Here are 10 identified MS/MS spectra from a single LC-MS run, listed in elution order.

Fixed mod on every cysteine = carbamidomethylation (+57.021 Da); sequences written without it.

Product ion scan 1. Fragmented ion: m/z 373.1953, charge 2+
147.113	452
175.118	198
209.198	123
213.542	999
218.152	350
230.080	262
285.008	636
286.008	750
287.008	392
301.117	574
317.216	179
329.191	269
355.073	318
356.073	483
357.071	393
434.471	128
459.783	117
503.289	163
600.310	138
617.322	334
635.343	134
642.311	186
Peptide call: GANDAVAK [confident, 99%]
Chemical formula: C30H52N10O12; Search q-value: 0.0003
Annotated peaks: y1 at 147.113; y2 at 218.152; y3 at 317.216; y5 at 503.289; y6 at 617.322; y6-17 at 600.310; internal AND at 301.117

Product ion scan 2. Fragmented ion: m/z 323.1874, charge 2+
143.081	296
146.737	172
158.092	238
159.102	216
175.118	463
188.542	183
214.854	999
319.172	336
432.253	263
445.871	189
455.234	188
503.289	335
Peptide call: AAALGSR [confident, 98%]
Chemical formula: C26H48N10O9; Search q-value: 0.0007
Annotated peaks: y1 at 175.118; y3 at 319.172; y4 at 432.253; y5 at 503.289; b2 at 143.081; y1-17 at 158.092

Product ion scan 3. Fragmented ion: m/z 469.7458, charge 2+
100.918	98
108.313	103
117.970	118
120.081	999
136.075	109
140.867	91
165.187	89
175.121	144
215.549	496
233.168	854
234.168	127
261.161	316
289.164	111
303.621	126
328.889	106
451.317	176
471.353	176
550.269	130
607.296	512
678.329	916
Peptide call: LFAGGGFGGR [confident, 99%]
Chemical formula: C43H63N13O11; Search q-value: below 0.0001
Annotated peaks: y1 at 175.121; y3 at 289.164; y6 at 550.269; y7 at 607.296; y8 at 678.329; b2 at 261.161; a2 at 233.168; immonium F at 120.081

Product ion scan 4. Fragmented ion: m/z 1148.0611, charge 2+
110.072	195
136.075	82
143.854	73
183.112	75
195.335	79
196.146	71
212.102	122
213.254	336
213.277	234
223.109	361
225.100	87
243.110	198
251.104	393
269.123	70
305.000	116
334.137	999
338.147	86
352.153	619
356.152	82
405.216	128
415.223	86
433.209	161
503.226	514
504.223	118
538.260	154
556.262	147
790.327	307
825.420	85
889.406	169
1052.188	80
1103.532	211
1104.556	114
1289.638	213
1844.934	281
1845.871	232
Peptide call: SYTVPNGSTVSVTLVSAEPYHS [probable, 90%]
Chemical formula: C101H155N25O36; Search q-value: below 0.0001
Annotated peaks: y2 at 243.110; y4 at 503.226; y7 at 790.327; y8 at 889.406; y10 at 1103.532; y12 at 1289.638; y18 at 1844.934; y21^2 at 1104.556; b2 at 251.104; b3 at 352.153; y2-18 at 225.100; b3-18 at 334.137; b4-18 at 433.209; a2 at 223.109; internal PN at 212.102; immonium H at 110.072; immonium Y at 136.075

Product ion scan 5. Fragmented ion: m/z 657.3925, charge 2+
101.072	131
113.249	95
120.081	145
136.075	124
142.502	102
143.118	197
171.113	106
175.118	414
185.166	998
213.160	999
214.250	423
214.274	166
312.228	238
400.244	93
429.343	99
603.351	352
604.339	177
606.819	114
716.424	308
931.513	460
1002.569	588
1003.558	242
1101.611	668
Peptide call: LVVASQLSEVLR [confident, 99%]
Chemical formula: C58H104N16O18; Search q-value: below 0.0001
Annotated peaks: y1 at 175.118; y5 at 603.351; y6 at 716.424; y8 at 931.513; y9 at 1002.569; y10 at 1101.611; b2 at 213.160; b3 at 312.228; a2 at 185.166; internal VA-28 at 143.118; internal VA at 171.113; immonium Q at 101.072

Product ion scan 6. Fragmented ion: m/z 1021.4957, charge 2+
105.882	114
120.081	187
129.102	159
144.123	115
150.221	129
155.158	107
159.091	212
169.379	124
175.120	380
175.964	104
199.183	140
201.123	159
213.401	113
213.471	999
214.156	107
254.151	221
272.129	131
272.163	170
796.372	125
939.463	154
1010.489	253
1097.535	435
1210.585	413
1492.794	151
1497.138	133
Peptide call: ASLATDSWLSAASFQETTR [probable, 90%]
Chemical formula: C88H136N24O32; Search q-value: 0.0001
Annotated peaks: y1 at 175.120; y8 at 939.463; y9 at 1010.489; y10 at 1097.535; b3 at 272.163; b3-18 at 254.151; immonium F at 120.081; immonium W at 159.091

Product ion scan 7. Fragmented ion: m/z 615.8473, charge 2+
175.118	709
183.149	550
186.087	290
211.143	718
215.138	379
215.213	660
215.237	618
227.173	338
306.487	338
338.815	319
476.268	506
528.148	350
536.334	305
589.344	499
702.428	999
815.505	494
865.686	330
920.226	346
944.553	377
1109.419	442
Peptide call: GGATELLLAMVR [confident, 99%]
Chemical formula: C53H95N15O16S; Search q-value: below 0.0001
Annotated peaks: y1 at 175.118; y5 at 589.344; y6 at 702.428; y7 at 815.505; y8 at 944.553; b3 at 186.087; internal LL at 227.173

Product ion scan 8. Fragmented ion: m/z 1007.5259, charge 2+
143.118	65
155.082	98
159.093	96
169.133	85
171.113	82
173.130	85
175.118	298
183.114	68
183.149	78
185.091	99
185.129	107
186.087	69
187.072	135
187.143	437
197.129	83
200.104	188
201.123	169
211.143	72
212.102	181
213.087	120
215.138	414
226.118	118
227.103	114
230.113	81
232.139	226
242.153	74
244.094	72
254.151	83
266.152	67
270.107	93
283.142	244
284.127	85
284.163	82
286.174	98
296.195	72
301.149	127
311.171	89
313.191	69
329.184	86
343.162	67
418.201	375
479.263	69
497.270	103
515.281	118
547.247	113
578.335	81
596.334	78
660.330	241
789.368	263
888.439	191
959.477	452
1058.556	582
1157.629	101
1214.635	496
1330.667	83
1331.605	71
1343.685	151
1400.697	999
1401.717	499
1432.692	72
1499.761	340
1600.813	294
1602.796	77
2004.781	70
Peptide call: TIAQTVGEGVVAVELEGEGR [confident, 99%]
Chemical formula: C85H144N24O32; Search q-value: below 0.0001
Annotated peaks: y1 at 175.118; y2 at 232.139; y4 at 418.201; y5 at 547.247; y6 at 660.330; y7 at 789.368; y8 at 888.439; y9 at 959.477; y12 at 1214.635; y13 at 1343.685; y14 at 1400.697; y15 at 1499.761; y16 at 1600.813; b2 at 215.138; b3 at 286.174; b5 at 515.281; b2-18 at 197.129; b5-18 at 497.270; b6-18 at 596.334; a2 at 187.143; internal VA-28 at 143.118; internal VA at 171.113; internal TV-28 at 173.130; internal TV-18 at 183.114; internal IA at 185.129; internal GE at 187.072; internal AQ at 200.104; internal TV at 201.123; internal QT-18 at 212.102; internal QT at 230.113; internal GEG at 244.094; internal AQT-18 at 283.142; internal AQT at 301.149; internal QTV-18 at 311.171; internal QTV at 329.184; internal VGEG at 343.162

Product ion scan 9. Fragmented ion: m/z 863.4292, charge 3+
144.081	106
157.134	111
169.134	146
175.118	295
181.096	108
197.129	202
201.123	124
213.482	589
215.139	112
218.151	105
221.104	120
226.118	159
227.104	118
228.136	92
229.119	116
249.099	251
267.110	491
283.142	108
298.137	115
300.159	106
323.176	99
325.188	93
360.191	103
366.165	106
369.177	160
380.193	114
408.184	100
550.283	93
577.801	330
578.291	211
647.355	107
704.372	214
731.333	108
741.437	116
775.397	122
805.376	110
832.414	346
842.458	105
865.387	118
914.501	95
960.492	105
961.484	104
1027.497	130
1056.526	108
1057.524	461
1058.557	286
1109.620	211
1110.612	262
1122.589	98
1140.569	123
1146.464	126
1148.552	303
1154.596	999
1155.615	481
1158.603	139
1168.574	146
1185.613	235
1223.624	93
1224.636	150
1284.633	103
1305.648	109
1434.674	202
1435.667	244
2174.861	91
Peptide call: EHPMHVGGLSLFEPPQGAGPEFVR [probable, 90%]
Chemical formula: C117H174N32O33S; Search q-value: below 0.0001
Annotated peaks: y1 at 175.118; y5 at 647.355; y6 at 704.372; y7 at 775.397; y9 at 960.492; y10 at 1057.524; y11 at 1154.596; y11^2 at 577.801; b2 at 267.110; b6 at 731.333; b6^2 at 366.165; b12 at 1305.648; b13 at 1434.674; b2-18 at 249.099; b10-18 at 1027.497; b11-18 at 1140.569; internal AGP at 226.118; internal GGL at 228.136; internal PQG at 283.142; internal PPQG at 380.193; b13+i at 1435.667

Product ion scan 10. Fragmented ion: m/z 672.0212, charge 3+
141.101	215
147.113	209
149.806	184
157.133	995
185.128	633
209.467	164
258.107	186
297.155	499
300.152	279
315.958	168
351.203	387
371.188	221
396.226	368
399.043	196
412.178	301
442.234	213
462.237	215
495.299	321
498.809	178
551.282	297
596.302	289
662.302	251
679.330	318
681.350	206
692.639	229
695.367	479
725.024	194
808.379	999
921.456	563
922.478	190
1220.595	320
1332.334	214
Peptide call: ALDPAQVVDALLEQAEGFK [confident, 99%]
Chemical formula: C90H144N22O30; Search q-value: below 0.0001
Annotated peaks: y1 at 147.113; y3 at 351.203; y5 at 551.282; y6 at 679.330; y7 at 808.379; y8 at 921.456; y11 at 1220.595; b2 at 185.128; b3 at 300.152; b6 at 596.302; b7 at 695.367; y4-18 at 462.237; y6-17 at 662.302; a2 at 157.133; internal EQ at 258.107; internal PAQ at 297.155; internal LEQ at 371.188; internal DPAQ at 412.178

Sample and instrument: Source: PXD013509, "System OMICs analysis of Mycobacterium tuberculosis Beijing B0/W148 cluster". Origin (species): Mycobacterium tuberculosis. Experimental condition: material: cells; medium: Middlebrook 7H9 with OADC; extract: whole-cell lysate, in-gel trypsin digest. Proteins were cut into peptides with trypsin. The data come from Q Exactive.